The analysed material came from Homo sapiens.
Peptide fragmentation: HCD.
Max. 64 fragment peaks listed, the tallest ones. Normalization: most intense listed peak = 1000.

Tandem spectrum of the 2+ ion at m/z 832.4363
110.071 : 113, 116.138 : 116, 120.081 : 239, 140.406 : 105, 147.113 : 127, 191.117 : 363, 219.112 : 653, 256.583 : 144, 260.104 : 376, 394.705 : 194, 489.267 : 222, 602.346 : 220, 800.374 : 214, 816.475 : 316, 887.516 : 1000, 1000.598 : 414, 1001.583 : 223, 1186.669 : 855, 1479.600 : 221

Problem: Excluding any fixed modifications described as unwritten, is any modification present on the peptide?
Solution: No, there is none to report.

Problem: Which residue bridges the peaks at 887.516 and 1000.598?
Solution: The gap comes to 113.082. The residue that fits is leucine or isoleucine (L/I), residue mass 113.084.

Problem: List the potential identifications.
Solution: AFMQGEIATILAGDVK, probability 99%

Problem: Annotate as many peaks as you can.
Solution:
- 120.081: F immonium
- 147.113: y_1
- 191.117: a_2
- 219.112: b_2
- 260.104: internal MQ
- 489.267: y_5
- 602.346: y_6
- 816.475: y_8
- 887.516: y_9
- 1000.598: y_10
- 1186.669: y_12

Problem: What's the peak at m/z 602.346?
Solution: What appears at m/z 602.346 is y_6, namely the last 6 residues (LAGDVK), charge 1+.

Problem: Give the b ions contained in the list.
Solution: b2.

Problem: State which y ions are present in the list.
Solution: y1, y5, y6, y8, y9, y10 and y12.

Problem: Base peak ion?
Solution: The ion y_9 accounts for m/z 887.516: the last 9 residues (ATILAGDVK), charge 1+.